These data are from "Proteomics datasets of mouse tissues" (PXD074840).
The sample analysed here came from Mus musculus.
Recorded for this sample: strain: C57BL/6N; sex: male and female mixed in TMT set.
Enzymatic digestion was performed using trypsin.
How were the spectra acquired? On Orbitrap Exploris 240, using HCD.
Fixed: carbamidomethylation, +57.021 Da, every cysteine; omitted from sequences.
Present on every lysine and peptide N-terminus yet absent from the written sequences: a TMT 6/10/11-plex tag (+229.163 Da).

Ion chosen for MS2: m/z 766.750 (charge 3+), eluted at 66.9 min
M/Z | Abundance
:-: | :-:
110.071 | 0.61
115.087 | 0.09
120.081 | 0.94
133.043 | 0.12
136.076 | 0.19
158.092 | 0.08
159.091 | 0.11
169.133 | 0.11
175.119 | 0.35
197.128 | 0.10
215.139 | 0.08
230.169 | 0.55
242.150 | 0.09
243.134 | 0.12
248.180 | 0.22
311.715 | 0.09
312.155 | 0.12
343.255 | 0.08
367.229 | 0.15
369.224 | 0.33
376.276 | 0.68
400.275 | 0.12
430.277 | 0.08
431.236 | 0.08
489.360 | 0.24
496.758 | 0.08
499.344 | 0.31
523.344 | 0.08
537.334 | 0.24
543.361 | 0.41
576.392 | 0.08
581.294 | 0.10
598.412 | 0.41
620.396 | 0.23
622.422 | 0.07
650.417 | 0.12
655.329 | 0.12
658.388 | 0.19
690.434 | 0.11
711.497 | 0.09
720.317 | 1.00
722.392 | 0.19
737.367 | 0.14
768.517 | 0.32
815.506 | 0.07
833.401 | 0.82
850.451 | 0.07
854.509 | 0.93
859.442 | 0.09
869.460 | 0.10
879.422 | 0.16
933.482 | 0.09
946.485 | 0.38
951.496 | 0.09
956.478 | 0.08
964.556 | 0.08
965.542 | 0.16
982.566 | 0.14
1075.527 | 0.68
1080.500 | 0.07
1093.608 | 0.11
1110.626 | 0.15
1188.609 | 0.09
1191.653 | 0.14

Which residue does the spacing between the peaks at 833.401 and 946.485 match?
The observed gap, 113.084, agrees with the residue mass of leucine or isoleucine (L/I), 113.084.

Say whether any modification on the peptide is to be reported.
The answer is no.

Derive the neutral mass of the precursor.
2297.228 Da, the result of (m/z minus 1.00728) times 3.

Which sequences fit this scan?
#1 GCTGDLLEIQQPVDLAALR (prob. 0.99)

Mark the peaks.
m/z 133.043: Imm-C(cam)
m/z 158.092: y1-NH3
m/z 175.119: y1
m/z 230.169: tag ion
m/z 312.155: internal-PVD
m/z 430.277: y4
m/z 543.361: y5
m/z 658.388: y6
m/z 720.317: b5
m/z 833.401: b6
m/z 854.509: y8
m/z 946.485: b7
m/z 964.556: y9-H2O
m/z 965.542: y9-NH3
m/z 982.566: y9
m/z 1075.527: b8
m/z 1093.608: y10-NH3
m/z 1110.626: y10
m/z 1188.609: b9

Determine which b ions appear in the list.
b5, b6, b7, b8 and b9.

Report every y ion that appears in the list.
y1, y4, y5, y6, y8, y9 and y10.